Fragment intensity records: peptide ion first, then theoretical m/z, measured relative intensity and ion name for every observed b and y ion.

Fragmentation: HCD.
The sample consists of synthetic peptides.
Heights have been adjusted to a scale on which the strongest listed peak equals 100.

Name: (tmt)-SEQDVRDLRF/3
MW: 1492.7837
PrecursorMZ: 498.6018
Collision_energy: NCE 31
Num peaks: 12
166.086 2 y1
317.202 2 b1
403.238 100 y6^2
435.271 19 y3
446.245 6 b2
472.754 2 b6^2
524.780 2 y8^2
530.267 28 b7^2
550.298 4 y4
574.303 4 b3
586.809 1 b8^2
689.330 70 b4

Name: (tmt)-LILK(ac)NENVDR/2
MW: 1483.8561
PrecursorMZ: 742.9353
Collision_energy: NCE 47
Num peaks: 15
175.119 94 y1
290.146 10 y2
343.254 100 b1
389.214 7 y3
456.338 67 b2
503.257 16 y4
569.422 31 b3
632.300 4 y5
739.528 11 b4
746.343 5 y6
853.571 7 b5
916.448 4 y7
982.613 2 b6
1029.532 3 y8
1142.616 2 y9

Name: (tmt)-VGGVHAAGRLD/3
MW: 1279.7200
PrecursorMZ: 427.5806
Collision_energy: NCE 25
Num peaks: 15
247.129 2 y2
329.239 2 b1
340.208 91 b5^2
370.196 54 y7^2
375.727 36 b6^2
411.245 9 b7^2
443.282 17 b3
448.241 1 y9^2
460.251 14 y4
476.752 2 y10^2
531.289 57 y5
542.350 100 b4
602.326 94 y6
679.409 2 b5
739.385 5 y7

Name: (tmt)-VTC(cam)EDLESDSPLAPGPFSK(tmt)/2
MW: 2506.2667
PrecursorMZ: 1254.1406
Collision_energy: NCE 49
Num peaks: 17
329.239 67 b1
376.276 25 y1
430.286 28 b2
463.308 27 y2
590.317 15 b3
610.376 6 y3
707.429 15 y4
719.360 19 b4
764.450 15 y5
834.386 100 b5
861.503 16 y6
932.540 2 y7
947.471 14 b6
1076.513 10 b7
1163.545 2 b8
1278.572 11 b9
1365.604 2 b10

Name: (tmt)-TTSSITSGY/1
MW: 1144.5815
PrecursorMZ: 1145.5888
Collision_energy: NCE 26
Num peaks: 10
331.218 13 b1
427.182 2 y4
432.266 18 b2
519.298 22 b3
606.330 59 b4
719.414 100 b5
815.378 3 y8
820.461 81 b6
907.493 60 b7
964.515 40 b8